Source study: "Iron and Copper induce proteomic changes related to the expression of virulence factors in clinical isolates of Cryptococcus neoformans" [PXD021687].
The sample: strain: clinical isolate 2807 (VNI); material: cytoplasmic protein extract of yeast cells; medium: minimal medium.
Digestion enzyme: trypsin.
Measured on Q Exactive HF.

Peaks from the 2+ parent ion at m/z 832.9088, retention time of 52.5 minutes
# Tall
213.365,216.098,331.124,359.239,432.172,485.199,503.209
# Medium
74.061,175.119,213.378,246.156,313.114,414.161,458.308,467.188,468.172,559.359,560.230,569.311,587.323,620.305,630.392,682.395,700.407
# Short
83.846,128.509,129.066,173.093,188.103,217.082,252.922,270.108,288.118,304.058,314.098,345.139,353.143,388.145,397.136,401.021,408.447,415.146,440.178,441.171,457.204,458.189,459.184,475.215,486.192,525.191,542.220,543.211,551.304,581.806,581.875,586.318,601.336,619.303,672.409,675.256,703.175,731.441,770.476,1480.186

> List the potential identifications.
TNDTAGDGTTTATVLAR (confidence 99%)

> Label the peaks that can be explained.
a1 = 74.061, int AG = 129.066, int TA = 173.093, y1 = 175.119, a2 = 188.103, b2 = 216.098, int DT = 217.082, y2 = 246.156, int DTA-18 = 270.108, int DTA = 288.118, b3-18 = 313.114, b3-17 = 314.098, b3 = 331.124, int DTAG = 345.139, y3 = 359.239, b4-18 = 414.161, b4-17 = 415.146, b4 = 432.172, y4 = 458.308, a5 = 475.215, b5-18 = 485.199, b5 = 503.209, b6-18 = 542.220, y5 = 559.359, b6 = 560.230, y12^2+ = 581.806, y6 = 630.392, b7 = 675.256, y7 = 731.441

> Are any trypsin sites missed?
No missed cleavages.